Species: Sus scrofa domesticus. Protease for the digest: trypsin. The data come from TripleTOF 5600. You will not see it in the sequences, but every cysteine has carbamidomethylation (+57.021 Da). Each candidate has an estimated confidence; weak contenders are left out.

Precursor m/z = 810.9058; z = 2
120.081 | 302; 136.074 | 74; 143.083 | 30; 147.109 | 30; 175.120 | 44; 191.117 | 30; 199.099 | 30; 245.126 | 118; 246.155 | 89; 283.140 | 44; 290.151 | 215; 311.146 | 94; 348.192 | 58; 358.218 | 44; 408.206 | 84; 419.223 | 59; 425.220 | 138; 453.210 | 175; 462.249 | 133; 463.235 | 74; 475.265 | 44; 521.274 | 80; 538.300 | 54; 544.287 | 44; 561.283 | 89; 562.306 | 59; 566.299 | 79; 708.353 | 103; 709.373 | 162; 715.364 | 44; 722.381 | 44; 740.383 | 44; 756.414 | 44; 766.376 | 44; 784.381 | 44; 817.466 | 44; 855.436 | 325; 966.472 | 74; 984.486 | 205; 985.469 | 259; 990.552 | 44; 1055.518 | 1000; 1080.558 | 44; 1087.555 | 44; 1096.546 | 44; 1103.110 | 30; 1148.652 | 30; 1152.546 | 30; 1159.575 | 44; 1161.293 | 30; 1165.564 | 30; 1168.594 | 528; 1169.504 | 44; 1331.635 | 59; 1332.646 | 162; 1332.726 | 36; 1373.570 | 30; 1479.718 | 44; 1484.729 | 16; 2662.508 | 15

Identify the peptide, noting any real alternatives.
AAFYLAEFFVSEAR
Match confidence: confident, 99%

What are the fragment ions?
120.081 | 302 Imm-F; 136.074 | 74 Imm-Y; 143.083 | 30 b2; 147.109 | 30 n/a; 175.120 | 44 y1; 191.117 | 30 n/a; 199.099 | 30 n/a; 245.126 | 118 n/a; 246.155 | 89 y2; 283.140 | 44 n/a; 290.151 | 215 b3; 311.146 | 94 n/a; 348.192 | 58 internal YLA; 358.218 | 44 n/a; 408.206 | 84 n/a; 419.223 | 59 y7-H2O++; 425.220 | 138 a4; 453.210 | 175 b4; 462.249 | 133 n/a; 463.235 | 74 n/a; 475.265 | 44 n/a; 521.274 | 80 n/a; 538.300 | 54 a5; 544.287 | 44 n/a; 561.283 | 89 n/a; 562.306 | 59 n/a; 566.299 | 79 b5; 708.353 | 103 n/a; 709.373 | 162 n/a; 715.364 | 44 n/a; 722.381 | 44 n/a; 740.383 | 44 n/a; 756.414 | 44 n/a; 766.376 | 44 b7; 784.381 | 44 n/a; 817.466 | 44 n/a; 855.436 | 325 y7; 966.472 | 74 y8-H2O; 984.486 | 205 y8; 985.469 | 259 n/a; 990.552 | 44 n/a; 1055.518 | 1000 y9; 1080.558 | 44 n/a; 1087.555 | 44 n/a; 1096.546 | 44 n/a; 1103.110 | 30 n/a; 1148.652 | 30 n/a; 1152.546 | 30 n/a; 1159.575 | 44 b10; 1161.293 | 30 n/a; 1165.564 | 30 n/a; 1168.594 | 528 y10; 1169.504 | 44 n/a; 1331.635 | 59 n/a; 1332.646 | 162 n/a; 1332.726 | 36 n/a; 1373.570 | 30 n/a; 1479.718 | 44 n/a; 1484.729 | 16 n/a; 2662.508 | 15 n/a

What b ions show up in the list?
b2, b3, b4, b5, b7 and b10.

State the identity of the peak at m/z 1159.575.
Identity of m/z 1159.575: b10 - the first 10 residues (AAFYLAEFFV), charge 1+.

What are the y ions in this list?
y1, y2, y7, y8, y9 and y10.

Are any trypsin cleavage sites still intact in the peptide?
No site was missed.